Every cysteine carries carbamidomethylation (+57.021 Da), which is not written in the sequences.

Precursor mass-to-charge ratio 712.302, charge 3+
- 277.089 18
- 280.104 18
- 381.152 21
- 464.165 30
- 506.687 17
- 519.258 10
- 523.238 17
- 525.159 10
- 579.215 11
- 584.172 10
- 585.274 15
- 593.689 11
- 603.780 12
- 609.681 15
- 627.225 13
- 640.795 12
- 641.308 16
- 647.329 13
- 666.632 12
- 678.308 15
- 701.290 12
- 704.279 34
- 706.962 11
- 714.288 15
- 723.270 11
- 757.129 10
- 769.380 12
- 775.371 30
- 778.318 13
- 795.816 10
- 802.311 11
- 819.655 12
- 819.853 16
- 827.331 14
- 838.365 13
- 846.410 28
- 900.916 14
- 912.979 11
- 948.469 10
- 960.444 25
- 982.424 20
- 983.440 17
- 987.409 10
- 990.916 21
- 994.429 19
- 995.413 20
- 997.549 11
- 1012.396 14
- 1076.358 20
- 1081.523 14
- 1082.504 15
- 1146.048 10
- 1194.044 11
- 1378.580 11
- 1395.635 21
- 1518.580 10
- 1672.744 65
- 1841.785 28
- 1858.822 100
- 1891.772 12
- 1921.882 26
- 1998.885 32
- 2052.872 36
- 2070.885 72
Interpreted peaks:
277.089  b2
519.258  y4
775.371  y6
846.410  y7
960.444  y8
994.429  y16++
1076.358  b8
1378.580  y12-NH3
1395.635  y12
1672.744  y14
1841.785  y15-NH3
1858.822  y15
Best match: M[Oxidation]EWNYDAQVNAQQWADK + a sodium ion in place of a proton (+21.982 Da) (site open) (high, 85%); else MEW[Oxidation]NYDAQVNAQQWADK + a sodium ion in place of a proton (+21.982 Da) (site open) (very low, 5%)
From protein: Cysteine-rich secretory protein 1 (Crisp1, Q03401) | Residues: 63-79 | Taxon: Mus musculus | Measured neutral mass: 2133.884 Da

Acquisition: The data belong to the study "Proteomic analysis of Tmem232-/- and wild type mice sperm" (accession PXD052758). Taxonomy: Mus musculus. The sample: material: sperm from caudal epididymis; time: 8 weeks old; multiplexed genotypes: Tmem232 knockout and wild type. The peptides come from proteins digested with trypsin. The instrument was timsTOF Pro. Multiply charged fragments may be listed at their singly charged m/z, since the data were charge-deconvoluted.